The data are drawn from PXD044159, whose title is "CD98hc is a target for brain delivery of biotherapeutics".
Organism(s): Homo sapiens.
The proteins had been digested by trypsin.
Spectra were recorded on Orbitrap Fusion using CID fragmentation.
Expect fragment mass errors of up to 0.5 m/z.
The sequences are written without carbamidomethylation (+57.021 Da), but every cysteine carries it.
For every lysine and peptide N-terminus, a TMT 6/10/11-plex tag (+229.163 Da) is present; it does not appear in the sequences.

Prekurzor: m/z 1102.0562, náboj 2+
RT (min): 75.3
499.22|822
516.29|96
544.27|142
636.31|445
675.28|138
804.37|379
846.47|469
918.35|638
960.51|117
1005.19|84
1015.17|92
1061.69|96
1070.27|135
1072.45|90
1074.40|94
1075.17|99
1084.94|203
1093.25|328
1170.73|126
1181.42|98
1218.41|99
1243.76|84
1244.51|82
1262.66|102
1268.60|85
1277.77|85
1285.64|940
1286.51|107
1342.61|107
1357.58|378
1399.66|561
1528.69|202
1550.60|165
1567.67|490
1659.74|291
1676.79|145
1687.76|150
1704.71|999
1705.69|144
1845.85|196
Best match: QWMENPNNNPIHPNLR
Match probability: 99%
PTMs: only the fixed ones
Chemical formula: C93[13C]4H148N29[15N]O27S
Calculated mass: 2202.0955 Da
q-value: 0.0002
From protein: Aminopeptidase N (ANPEP, P15144)
Location: 778-793
Neutral mass: 2202.098 Da
Order not shown by the fragments: P6-N7, P10-I11, P13-L15
Fragment ions: 499.22 is y4, 636.31 is y5, 846.47 is y7, 960.51 is y8, 1074.40 is y9, 1285.64 is y11, 1399.66 is y12, 1528.69 is y13, 1659.74 is y14, 1845.85 is y15, 544.27 is b2, 675.28 is b3, 804.37 is b4, 918.35 is b5, 1357.58 is b9, 1567.67 is b11, 1704.71 is b12, 1015.17 is b15^2+, 1268.60 is y11-17, 1550.60 is b11-17, 1687.76 is b12-17, 516.29 is a2, 1676.79 is a12, 1093.25 is parent-18^2+, 1286.51 is y11 13C, 1705.69 is b12 13C